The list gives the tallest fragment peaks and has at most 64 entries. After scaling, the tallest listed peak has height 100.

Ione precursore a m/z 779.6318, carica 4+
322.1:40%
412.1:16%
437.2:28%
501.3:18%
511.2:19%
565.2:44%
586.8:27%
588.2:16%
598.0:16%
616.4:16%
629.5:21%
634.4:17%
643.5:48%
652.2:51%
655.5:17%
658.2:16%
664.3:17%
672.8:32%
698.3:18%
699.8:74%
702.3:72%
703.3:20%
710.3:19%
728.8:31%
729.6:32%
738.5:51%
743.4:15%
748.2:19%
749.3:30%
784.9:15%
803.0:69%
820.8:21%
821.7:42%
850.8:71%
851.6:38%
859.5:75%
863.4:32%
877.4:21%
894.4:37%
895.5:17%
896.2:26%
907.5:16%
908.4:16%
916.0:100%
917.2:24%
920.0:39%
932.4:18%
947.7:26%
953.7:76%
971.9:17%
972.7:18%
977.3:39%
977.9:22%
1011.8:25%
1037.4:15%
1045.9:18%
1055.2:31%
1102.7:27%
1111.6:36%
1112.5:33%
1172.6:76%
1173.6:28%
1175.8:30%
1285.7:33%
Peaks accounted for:
- y2, 322.1
- y3, 437.2
- a6, 501.3
- b6-H2O, 511.2
- y4, 565.2
- b11++, 586.8
- y10++, 616.4
- b12++, 643.5
- y5, 652.2
- y11++, 672.8
- b13++, 699.8
- y12++, 738.5
- y13++, 803.0
- y14++, 859.5
- y21+++, 863.4
- y7-NH3 or b16-H2O++, 877.4
- y7, 894.4
- y7 M+1, 895.5
- y22+++, 896.2
- y15++, 916.0
- y23+++, 920.0
- b25+++, 932.4
- y24+++, 953.7
- y16++, 972.7
- y25+++, 977.3
- b18++, 1011.8
- y17++, 1037.4
- b19++, 1055.2
- b20-H2O++, 1102.7
- b20++, 1111.6
- b11, 1172.6
- b11 M+1, 1173.6
- b21++, 1175.8
- b12, 1285.7
Leading candidate: DAATAVEQEKEILLEMIHSIQNSQDM[Oxidation]R 99%
PTMs: oxidation on M26; Elemental formula: C129H215N37O48S2; Share of listed intensity explained: 64%; Bond coverage: 21 of 26; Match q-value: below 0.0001

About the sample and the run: The study's record names Mus musculus and Rattus norvegicus. Conditions of this sample: material: brain membrane fraction; treatment: affinity purification with anti-NRX1A; method: Orbitrap Elite, CID top10. Proteins were cut into peptides with trypsin. Low-resolution MS/MS; allow 0.5 m/z on fragment masses.